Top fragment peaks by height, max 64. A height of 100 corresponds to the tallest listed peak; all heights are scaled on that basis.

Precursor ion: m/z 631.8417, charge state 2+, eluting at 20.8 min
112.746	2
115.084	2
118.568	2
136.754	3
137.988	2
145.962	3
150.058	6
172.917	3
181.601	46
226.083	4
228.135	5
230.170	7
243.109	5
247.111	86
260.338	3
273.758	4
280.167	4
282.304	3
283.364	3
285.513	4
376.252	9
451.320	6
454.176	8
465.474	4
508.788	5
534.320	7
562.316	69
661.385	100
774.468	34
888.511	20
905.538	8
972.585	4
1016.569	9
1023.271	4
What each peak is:
150.058  y1
228.135  internal-IN
243.109  internal-NQ
247.111  y2
376.252  b1
534.320  a3
562.316  b3
661.385  b4
774.468  b5
888.511  b6
1016.569  b7
What it could be:
* [TMTpro]-AGEVINQPM (very strong, 99%)
Modified residues: a TMTpro tag on the N-terminus
Elemental formula: C48[13C]7H92N12[15N]2O17S
Calculated monoisotopic mass: 1261.6661 Da
Intensity explained: 72%
Bond coverage: 7 of 8
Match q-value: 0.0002
Protein match: Vinculin (Vcl, Q64727)
Location: 890-898
Measured neutral mass: 1261.669 Da
Specificity: one end was not made by the enzyme

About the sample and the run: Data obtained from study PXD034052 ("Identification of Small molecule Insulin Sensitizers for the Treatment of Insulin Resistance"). Biological source: Mus musculus. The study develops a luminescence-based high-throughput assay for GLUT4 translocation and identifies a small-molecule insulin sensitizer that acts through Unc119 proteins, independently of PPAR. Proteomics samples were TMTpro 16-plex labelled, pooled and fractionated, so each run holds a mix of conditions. Experimental condition: multiplex: pooled TMTpro-16plex channels of mixed experimental conditions. Digestion of the proteins employed trypsin. Acquisition: HCD on Orbitrap Eclipse.